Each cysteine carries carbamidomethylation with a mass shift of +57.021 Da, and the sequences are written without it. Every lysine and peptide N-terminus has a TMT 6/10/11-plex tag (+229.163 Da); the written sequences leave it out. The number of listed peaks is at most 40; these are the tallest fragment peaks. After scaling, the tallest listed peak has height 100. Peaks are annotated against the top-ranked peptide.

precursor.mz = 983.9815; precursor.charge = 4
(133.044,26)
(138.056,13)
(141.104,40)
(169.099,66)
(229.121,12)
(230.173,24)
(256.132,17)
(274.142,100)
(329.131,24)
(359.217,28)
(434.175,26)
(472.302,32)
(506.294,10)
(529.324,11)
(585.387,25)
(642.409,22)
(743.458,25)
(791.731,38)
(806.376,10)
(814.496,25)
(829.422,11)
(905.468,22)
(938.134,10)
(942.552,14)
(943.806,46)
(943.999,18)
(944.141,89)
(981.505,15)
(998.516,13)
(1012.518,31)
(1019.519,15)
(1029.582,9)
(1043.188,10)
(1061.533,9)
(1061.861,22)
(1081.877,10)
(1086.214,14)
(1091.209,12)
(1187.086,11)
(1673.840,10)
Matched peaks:
- 274.142: y3+ +PAS
- 434.175: y4+ +C
- 359.217: b1+ +E
- 472.302: b2+ +I
- 585.387: b3+ +L
- 642.409: b4+ +G
- 743.458: b5+ +T
- 814.496: b6+ +A
- 942.552: b7+ +Q
- 1029.582: b8+ +S
- 1673.840: b14+
- 943.999: b16++ +GR
- 1012.518: b17++ +H
- 1187.086: b20++ +PHD
- 791.731: b20+++
- 829.422: b21+++ +I
- 905.468: b23+++ +ID
- 943.806: b24+++ +D
- 981.505: b25+++ +I
- 1019.519: b26+++ +N
- 1091.209: b29+++ +SGA
- 256.132: y3-H2O+
- 141.104: int(PA-CO)
- 169.099: int(PA)
- 229.121: int(DI)
- 329.131: int(CPA)
- 133.044: imm. C(cam)
- 230.173: cleaved tag
- 944.141: b24+++ M+1
Candidate: EILGTAQSVGCNVDGRHPHDIIDDINSGAVECPAS
Probability: 99%
Elemental formula: C160[13C]4H263N48[15N]O59S2; Mass error: +8.6 ppm; Matched intensity: 86%; Measured neutral mass: 3931.897 Da; Stretches of unproven order: V9-D14, G15-R16, P18-D20, I22-D23, S27-A29, V30-E31, P33-S35

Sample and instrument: Conditions of this sample: organism: Mus musculus; material: skin; treatment: vehicle (propylene glycol, ethanol, water); time: 1 week; fraction: 4. The proteins underwent trypsin digestion. For these measurements the instrument was Q Exactive and fragmentation was done by HCD.